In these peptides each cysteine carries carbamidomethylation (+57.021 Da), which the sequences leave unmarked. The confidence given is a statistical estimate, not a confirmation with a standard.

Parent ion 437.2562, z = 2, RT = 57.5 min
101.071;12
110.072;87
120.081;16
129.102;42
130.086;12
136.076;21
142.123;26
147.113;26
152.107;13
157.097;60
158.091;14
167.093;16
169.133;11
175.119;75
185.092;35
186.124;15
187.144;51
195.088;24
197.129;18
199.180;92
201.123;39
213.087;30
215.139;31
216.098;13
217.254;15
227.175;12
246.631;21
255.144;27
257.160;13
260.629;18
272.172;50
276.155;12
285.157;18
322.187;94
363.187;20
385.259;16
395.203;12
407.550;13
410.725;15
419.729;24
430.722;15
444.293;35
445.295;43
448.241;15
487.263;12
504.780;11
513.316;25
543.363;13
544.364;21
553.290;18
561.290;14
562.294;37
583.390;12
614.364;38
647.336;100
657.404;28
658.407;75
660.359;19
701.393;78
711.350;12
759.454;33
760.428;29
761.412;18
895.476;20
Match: LIGNLSEK (confidence 99%)
Modifications: none; Calculated monoisotopic mass: 872.4967 Da; Error: +1.3 ppm; Organism: Homo sapiens; Measured neutral mass: 872.498 Da
What each peak is: y6 = 647.34; a2 = 199.18; y1-H2O = 129.10; y1 = 147.11; y3 = 363.19; y1-NH3 = 130.09; b2 = 227.18; y2 = 276.16
Likely co-fragmented peptide: SPDLGHSTQIPR/3 at m/z 436.56, with y1 = 175.12; b2 = 185.09; y2 = 272.17; y4 = 513.32; y5 = 614.36; y6 = 701.39; y8 = 895.48

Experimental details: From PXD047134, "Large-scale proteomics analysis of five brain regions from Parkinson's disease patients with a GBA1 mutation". This one is from Homo sapiens. Sample details: material: brain tissue; clinical group: idiopathic Parkinson's disease. Proteins were digested with trypsin. Measured on Q Exactive HF (HCD).